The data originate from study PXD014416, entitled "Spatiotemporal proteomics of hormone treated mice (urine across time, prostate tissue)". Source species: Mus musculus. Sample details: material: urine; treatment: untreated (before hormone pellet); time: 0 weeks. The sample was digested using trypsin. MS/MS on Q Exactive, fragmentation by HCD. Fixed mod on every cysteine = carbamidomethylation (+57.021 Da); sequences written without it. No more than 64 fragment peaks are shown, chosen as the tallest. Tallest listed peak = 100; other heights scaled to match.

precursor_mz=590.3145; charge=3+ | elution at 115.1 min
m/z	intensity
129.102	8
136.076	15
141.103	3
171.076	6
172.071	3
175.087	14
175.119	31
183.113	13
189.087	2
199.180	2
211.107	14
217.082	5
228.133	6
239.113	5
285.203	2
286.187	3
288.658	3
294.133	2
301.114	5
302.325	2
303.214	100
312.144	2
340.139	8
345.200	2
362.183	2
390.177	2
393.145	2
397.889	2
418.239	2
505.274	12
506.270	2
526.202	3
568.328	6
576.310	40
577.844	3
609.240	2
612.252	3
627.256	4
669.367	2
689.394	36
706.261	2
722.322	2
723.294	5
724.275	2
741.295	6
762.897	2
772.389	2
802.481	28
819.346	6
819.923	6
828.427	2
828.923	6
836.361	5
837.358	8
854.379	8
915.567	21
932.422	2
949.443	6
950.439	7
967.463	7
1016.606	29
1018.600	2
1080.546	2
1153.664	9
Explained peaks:
internal-NG: 172.071
y1: 175.119
b2-NH3: 211.107
b2: 228.133
internal-HT: 239.113
y2-H2O: 285.203
y2-NH3: 286.187
y5++: 288.658
internal-NGE: 301.114
y2: 303.214
internal-W(ox)H-CO: 312.144
internal-W(ox)H: 340.139
y6++: 345.200
y3: 418.239
y4: 505.274
internal-GEW(ox)H: 526.202
y10-H2O++: 568.328
y5: 576.310
y11-H2O++: 669.367
y6: 689.394
y13-NH3++: 762.897
y7: 802.481
y14-NH3++: 819.923
y14++: 828.427
b7-H2O: 836.361
b7-NH3: 837.358
b7: 854.379
y8: 915.567
b8-H2O: 949.443
b8-NH3: 950.439
b8: 967.463
y9: 1016.606
b9: 1080.546
y10: 1153.664
Suggested sequence: INGEW(ox)HTIILASDKR (70%)
Neutral mass: 1767.922 Da